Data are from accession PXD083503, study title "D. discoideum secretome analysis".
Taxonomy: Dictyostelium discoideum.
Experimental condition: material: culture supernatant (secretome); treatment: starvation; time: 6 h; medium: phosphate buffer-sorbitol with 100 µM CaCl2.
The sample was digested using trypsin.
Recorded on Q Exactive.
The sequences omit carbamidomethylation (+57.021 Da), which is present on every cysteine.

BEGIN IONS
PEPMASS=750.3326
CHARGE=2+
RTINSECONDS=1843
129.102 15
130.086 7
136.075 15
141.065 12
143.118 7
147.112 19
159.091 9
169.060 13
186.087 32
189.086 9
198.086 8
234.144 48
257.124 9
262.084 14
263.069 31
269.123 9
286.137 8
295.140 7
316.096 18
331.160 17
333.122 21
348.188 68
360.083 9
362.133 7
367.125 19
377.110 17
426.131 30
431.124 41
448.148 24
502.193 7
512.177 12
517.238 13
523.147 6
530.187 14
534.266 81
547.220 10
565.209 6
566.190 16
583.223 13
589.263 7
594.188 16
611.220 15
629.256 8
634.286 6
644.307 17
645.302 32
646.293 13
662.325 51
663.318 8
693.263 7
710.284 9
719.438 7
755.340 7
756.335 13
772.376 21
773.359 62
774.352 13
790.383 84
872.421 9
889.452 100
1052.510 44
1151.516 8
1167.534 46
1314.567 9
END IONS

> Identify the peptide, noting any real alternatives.
1) ANM[Oxidation]DYVQQWNSK 99%

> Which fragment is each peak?
147.112 is y1, 234.144 is y2, 348.188 is y3, 534.266 is y4, 662.325 is y5, 790.383 is y6, 889.452 is y7, 1052.510 is y8, 1167.534 is y9, 1314.567 is y10, 186.087 is b2, 333.122 is b3, 448.148 is b4, 710.284 is b6, 129.102 is y1-H2O, 130.086 is y1-NH3, 331.160 is y3-NH3, 517.238 is y4-NH3, 645.302 is y5-NH3, 772.376 is y6-H2O, 773.359 is y6-NH3, 872.421 is y7-NH3, 169.060 is b2-NH3, 269.123 is b3-CH4SO, 316.096 is b3-NH3, 431.124 is b4-NH3, 594.188 is b5-NH3, 257.124 is internal QQ, 262.084 is internal NM[Oxidation], 263.069 is internal M[Oxidation]D, 377.110 is internal NM[Oxidation]D, 426.131 is internal M[Oxidation]DY, 136.075 is immonium Y, 159.091 is immonium W

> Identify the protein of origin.
Cysteine proteinase 5 (cprE, P54640), residues 55 to 66.

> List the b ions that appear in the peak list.
b2, b3, b4 and b6.

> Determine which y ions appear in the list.
y1, y2, y3, y4, y5, y6, y7, y8, y9 and y10.